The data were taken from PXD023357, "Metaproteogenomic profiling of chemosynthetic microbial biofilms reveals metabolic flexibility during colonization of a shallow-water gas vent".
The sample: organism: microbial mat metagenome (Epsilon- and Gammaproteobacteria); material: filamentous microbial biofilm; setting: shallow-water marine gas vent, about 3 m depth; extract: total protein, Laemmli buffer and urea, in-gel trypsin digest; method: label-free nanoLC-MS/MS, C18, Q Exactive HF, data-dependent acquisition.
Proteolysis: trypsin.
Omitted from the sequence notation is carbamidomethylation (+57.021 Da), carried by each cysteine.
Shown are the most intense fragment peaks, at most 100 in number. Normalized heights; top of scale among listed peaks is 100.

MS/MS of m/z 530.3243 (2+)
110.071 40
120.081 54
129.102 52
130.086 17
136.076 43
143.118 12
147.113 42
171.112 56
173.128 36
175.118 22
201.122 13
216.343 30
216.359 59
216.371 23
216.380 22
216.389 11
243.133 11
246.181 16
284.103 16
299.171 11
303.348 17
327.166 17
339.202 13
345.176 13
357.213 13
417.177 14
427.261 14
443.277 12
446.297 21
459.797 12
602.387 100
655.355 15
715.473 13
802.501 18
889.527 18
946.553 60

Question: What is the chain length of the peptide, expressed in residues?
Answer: The peptide has 11 residues.

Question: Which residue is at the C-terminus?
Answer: K (lysine).

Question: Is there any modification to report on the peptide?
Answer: No modifications to list.

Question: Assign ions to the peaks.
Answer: y1 +K (147.113), y2 +V (246.181), y4 +SI (446.297), y6 +GV (602.387), y7 +I (715.473), y8 +S (802.501), y9 +S (889.527), y10 +G (946.553), b2 +LG (171.112), b4 +SS (345.176), y1-H2O (129.102), y1-NH3 (130.086), b4-H2O (327.166), a2 (143.118), internal SI-CO (173.128), internal SI (201.122), internal SIGV (357.213)

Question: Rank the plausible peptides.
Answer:
  LGSSIGVSIVK, probability 99%

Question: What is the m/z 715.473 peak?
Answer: The peak at m/z 715.473 is assigned to y7, which represents the last 7 residues (IGVSIVK), charge 1+.

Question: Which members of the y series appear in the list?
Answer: y1, y2, y4, y6, y7, y8, y9 and y10.

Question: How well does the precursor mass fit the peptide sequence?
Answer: The error is +0.5 ppm, given a calculated m/z of 530.3241.

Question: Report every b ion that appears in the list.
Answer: b2 and b4.